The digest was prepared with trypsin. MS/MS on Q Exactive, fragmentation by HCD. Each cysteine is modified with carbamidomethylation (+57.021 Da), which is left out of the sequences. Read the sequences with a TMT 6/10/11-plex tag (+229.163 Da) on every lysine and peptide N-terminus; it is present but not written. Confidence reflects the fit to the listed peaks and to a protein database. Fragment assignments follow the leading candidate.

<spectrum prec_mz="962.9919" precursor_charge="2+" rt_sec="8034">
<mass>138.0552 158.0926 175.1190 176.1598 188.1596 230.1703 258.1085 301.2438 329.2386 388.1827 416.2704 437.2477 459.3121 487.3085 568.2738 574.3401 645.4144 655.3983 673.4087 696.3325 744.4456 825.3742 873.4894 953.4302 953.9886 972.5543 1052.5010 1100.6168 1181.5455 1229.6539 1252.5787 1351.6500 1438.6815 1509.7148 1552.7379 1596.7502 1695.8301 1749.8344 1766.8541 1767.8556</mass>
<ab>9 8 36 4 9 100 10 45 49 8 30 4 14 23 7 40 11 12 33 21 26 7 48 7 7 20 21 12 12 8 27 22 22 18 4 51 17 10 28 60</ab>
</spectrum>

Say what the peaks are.
158.0926 is y1-NH3, 175.1190 is y1, 230.1703 is cleaved tag, 258.1085 is int QE, 301.2438 is a1, 329.2386 is b1, 388.1827 is y3-NH3, 416.2704 is b2, 459.3121 is a3, 487.3085 is b3, 568.2738 is y4, 574.3401 is b4, 645.4144 is a5, 655.3983 is b5-H2O, 673.4087 is b5, 696.3325 is y5, 744.4456 is b6, 825.3742 is y6, 873.4894 is b7, 953.4302 is y7, 953.9886 is p-H2O^2+, 972.5543 is b8, 1052.5010 is y8, 1100.6168 is b9, 1181.5455 is y9, 1229.6539 is b10, 1252.5787 is y10, 1351.6500 is y11, 1438.6815 is y12, 1509.7148 is y13, 1596.7502 is y14

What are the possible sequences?
VSASVAEVQEQYTER 0.99

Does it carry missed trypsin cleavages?
No missed cleavages.

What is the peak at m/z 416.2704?
It is b2 at m/z 416.2704: the first 2 residues (VS), charge 1+.

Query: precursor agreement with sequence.
Referenced to the computed m/z of 962.9943, the error is -2.5 ppm.